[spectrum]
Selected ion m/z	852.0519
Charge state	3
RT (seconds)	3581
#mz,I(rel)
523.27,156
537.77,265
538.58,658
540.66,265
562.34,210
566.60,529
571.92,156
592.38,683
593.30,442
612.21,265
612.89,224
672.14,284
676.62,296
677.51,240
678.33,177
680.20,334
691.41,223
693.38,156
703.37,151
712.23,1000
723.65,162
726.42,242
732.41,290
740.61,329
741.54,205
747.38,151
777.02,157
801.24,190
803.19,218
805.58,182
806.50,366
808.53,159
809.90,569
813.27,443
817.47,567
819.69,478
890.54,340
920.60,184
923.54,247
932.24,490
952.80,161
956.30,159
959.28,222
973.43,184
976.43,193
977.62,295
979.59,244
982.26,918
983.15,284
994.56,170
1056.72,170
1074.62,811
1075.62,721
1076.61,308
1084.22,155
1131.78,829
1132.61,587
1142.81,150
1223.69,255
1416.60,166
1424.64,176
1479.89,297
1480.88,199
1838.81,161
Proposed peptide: TVEM(ox)HHEEVDQAGPGDNVGFNVR at M+1
Certainty: 65%
Not ruled out: TVEM(ox)HHEEVDQ(deam)AGPGDNVGFNVR 15%
Deamidation and a 13C precursor both add about 1 Da.
Peak labels (best match):
592.38 y5
691.41 y6
805.58 y7
920.60 y8
977.62 y9
1074.62 y10
1131.78 y11
566.60 y11^2
723.65 y14^2
693.38 y19^3
1223.69 b10
676.62 b11^2
712.23 b12^2
1479.89 b13
740.61 b13^2
817.47 b15^2
932.24 b17^2
1056.72 y10-H2O
808.53 b15-H2O^2
1132.61 y11 13C
1480.88 b13 13C

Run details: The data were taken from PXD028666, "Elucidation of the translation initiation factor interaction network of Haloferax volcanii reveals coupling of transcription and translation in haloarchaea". Source organism: Haloferax volcanii. Experimental condition: material: cytoplasmic extract, nickel affinity eluate; extract: His6-tag co-affinity isolation, tryptic digest. For digestion, trypsin was used. Spectra from LTQ Orbitrap Velos, fragmentation method CID. Fragment m/z values are accurate only to about 0.5.